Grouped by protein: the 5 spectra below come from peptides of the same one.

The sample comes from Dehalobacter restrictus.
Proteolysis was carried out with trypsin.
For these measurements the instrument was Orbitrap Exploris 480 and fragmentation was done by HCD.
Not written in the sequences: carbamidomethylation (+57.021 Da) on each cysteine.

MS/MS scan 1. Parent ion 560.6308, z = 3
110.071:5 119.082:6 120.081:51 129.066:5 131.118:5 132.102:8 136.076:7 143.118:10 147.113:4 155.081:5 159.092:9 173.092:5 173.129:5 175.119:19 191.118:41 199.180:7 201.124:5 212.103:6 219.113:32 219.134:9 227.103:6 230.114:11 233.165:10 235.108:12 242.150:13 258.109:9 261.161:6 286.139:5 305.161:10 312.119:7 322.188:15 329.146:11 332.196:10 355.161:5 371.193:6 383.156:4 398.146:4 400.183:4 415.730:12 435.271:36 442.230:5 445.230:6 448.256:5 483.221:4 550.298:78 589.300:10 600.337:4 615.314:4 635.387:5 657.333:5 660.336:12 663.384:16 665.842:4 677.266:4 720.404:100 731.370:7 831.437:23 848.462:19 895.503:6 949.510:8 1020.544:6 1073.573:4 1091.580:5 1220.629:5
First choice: AFIQEAATQGIDIFR (prob. 0.99)
Peak annotations:
m/z 175.119: y1+
m/z 322.188: y2+
m/z 435.271: y3+
m/z 550.298: y4+
m/z 663.384: y5+
m/z 720.404: y6+
m/z 848.462: y7+
m/z 949.510: y8+
m/z 1020.544: y9+
m/z 1091.580: y10+
m/z 1220.629: y11+
m/z 219.113: b2+
m/z 332.196: b3+
m/z 589.300: b5+
m/z 660.336: b6+
m/z 731.370: b7+
m/z 305.161: y2-NH3+
m/z 831.437: y7-NH3+
m/z 415.730: y7-H2O++
m/z 1073.573: y10-H2O+
m/z 665.842: y12-H2O++
m/z 191.118: a2+
m/z 155.081: internal AT-H2O
m/z 173.092: internal AT
m/z 212.103: internal TQ-H2O
m/z 230.114: internal TQ
m/z 233.165: internal FI-CO
m/z 242.150: internal IQ
m/z 258.109: internal QE
m/z 261.161: internal FI
m/z 286.139: internal GID
m/z 329.146: internal QEA
m/z 371.193: internal IQE
m/z 400.183: internal QEAA
m/z 442.230: internal IQEA
m/z 120.081: imm F

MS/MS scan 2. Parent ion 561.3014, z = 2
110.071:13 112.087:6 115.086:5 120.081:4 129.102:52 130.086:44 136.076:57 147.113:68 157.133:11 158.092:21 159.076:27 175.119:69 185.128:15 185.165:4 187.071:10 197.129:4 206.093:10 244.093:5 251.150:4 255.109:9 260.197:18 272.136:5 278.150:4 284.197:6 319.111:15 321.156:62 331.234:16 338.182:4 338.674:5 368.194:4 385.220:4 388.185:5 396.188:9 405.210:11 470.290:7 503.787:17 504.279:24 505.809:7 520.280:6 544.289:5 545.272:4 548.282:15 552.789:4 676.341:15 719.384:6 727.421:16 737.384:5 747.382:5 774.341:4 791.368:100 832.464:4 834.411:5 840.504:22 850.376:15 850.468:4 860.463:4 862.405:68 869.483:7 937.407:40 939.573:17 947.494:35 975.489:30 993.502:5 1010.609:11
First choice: DRLYQDALK (prob. 0.99)
Peak annotations:
m/z 147.113: y1+
m/z 260.197: y2+
m/z 331.234: y3+
m/z 737.384: y6+
m/z 850.468: y7+
m/z 503.787: y8++
m/z 272.136: b2+
m/z 385.220: b3+
m/z 548.282: b4+
m/z 676.341: b5+
m/z 338.674: b5++
m/z 791.368: b6+
m/z 396.188: b6++
m/z 862.405: b7+
m/z 975.489: b8+
m/z 129.102: y1-H2O+
m/z 130.086: y1-NH3+
m/z 832.464: y7-H2O+
m/z 255.109: b2-NH3+
m/z 368.194: b3-NH3+
m/z 774.341: b6-NH3+
m/z 834.411: a7+
m/z 947.494: a8+
m/z 552.789: parent-NH3++
m/z 157.133: internal AL-CO
m/z 159.076: internal DA-CO
m/z 185.128: internal AL
m/z 187.071: internal DA
m/z 244.093: internal QD
m/z 112.087: imm R-NH3
m/z 136.076: imm Y

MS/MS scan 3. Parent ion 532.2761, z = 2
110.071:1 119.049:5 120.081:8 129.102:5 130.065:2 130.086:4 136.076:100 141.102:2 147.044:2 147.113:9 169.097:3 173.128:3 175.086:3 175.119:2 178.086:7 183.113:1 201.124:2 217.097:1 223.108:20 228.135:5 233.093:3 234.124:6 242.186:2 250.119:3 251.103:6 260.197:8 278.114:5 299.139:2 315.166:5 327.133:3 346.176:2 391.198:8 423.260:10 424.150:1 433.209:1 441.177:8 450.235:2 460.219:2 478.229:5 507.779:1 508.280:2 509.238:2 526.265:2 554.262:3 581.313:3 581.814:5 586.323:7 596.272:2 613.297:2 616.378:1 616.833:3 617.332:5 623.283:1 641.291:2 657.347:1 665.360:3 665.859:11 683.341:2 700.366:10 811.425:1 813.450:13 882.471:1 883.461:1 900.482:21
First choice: YSLNYYLK (prob. 0.99)
Peak annotations:
m/z 147.113: y1+
m/z 260.197: y2+
m/z 423.260: y3+
m/z 586.323: y4+
m/z 700.366: y5+
m/z 813.450: y6+
m/z 900.482: y7+
m/z 251.103: b2+
m/z 478.229: b4+
m/z 641.291: b5+
m/z 129.102: y1-H2O+
m/z 130.086: y1-NH3+
m/z 242.186: y2-H2O+
m/z 683.341: y5-NH3+
m/z 882.471: y7-H2O+
m/z 883.461: y7-NH3+
m/z 233.093: b2-H2O+
m/z 346.176: b3-H2O+
m/z 460.219: b4-H2O+
m/z 623.283: b5-H2O+
m/z 223.108: a2+
m/z 450.235: a4+
m/z 613.297: a5+
m/z 173.128: internal SL-CO
m/z 183.113: internal SL-H2O
m/z 201.124: internal SL
m/z 228.135: internal LN
m/z 250.119: internal NY-CO
m/z 278.114: internal NY
m/z 299.139: internal YY-CO
m/z 315.166: internal SLN
m/z 327.133: internal YY
m/z 391.198: internal LNY
m/z 441.177: internal NYY
m/z 554.262: internal LNYY
m/z 136.076: imm Y

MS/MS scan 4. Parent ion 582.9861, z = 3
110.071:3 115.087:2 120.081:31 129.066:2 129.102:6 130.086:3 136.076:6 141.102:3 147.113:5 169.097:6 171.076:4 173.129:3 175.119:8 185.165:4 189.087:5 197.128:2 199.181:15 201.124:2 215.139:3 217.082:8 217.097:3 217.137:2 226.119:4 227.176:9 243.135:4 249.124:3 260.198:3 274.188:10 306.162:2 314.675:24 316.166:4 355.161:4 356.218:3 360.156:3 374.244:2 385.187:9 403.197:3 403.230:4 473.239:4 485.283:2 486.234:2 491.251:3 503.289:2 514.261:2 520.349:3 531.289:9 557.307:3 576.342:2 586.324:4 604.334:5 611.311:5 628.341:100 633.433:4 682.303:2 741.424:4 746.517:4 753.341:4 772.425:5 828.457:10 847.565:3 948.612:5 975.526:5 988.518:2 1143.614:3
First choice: ILEFTPAFSIPQEVR (prob. 0.99)
Peak annotations:
m/z 175.119: y1+
m/z 274.188: y2+
m/z 403.230: y3+
m/z 531.289: y4+
m/z 628.341: y5+
m/z 314.675: y5++
m/z 741.424: y6+
m/z 828.457: y7+
m/z 975.526: y8+
m/z 1143.614: y10+
m/z 227.176: b2+
m/z 356.218: b3+
m/z 503.289: b4+
m/z 604.334: b5+
m/z 772.425: b7+
m/z 514.261: y4-NH3+
m/z 611.311: y5-NH3+
m/z 306.162: y5-NH3++
m/z 586.324: b5-H2O+
m/z 988.518: b9-H2O+
m/z 199.181: a2+
m/z 576.342: a5+
m/z 141.102: internal PA-CO
m/z 169.097: internal PA
m/z 173.129: internal SI-CO
m/z 201.124: internal SI
m/z 215.139: internal LE-CO
m/z 226.119: internal PQ
m/z 243.135: internal LE
m/z 249.124: internal FT
m/z 316.166: internal PAF
m/z 355.161: internal PQE
m/z 403.197: internal PAFS
m/z 491.251: internal LEFT
m/z 120.081: imm F

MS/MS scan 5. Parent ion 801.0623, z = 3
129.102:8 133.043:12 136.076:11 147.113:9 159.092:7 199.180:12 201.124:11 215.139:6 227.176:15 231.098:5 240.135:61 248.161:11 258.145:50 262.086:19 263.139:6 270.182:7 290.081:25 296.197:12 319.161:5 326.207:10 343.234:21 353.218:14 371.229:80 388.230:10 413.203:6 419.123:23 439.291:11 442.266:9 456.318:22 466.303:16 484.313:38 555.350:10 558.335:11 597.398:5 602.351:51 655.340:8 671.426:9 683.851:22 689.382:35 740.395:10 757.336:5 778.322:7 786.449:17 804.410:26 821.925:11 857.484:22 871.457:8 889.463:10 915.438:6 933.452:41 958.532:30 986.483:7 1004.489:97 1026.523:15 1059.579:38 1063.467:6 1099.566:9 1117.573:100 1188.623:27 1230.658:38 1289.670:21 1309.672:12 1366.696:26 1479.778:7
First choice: CEEAGIVYIGPSVHTLENLGDK (prob. 0.99)
Peak annotations:
m/z 147.113: y1+
m/z 319.161: y3+
m/z 889.463: y8+
m/z 1026.523: y9+
m/z 1309.672: y12+
m/z 655.340: y12++
m/z 1366.696: y13+
m/z 683.851: y13++
m/z 1479.778: y14+
m/z 740.395: y14++
m/z 821.925: y15++
m/z 871.457: y16++
m/z 290.081: b2+
m/z 419.123: b3+
m/z 129.102: y1-H2O+
m/z 133.043: a1+
m/z 262.086: a2+
m/z 136.076: imm Y
Another precursor seems to contribute: GSLLIIAEDSPGSITK (2+, m/z 800.94): y2+ 248.161, b3+ 258.145, b4+ 371.229, b5+ 484.313, b6+ 597.398, y6+ 602.351, y7+ 689.382, y8+ 804.410, y9+ 933.452, y10+ 1004.489, y11+ 1117.573, y12+ 1230.658

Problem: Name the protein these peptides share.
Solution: Pyruvate carboxylase (GQ588_04750, A0A857DFD8).

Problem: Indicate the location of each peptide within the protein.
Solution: CEEAGIVYIGPSVHTLENLGDK (100-121), ILEFTPAFSIPQEVR (243-257), DRLYQDALK (258-266), AFIQEAATQGIDIFR (628-642), YSLNYYLK (685-692).

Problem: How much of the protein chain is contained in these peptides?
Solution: 6% of the sequence (69 out of 1144 residues).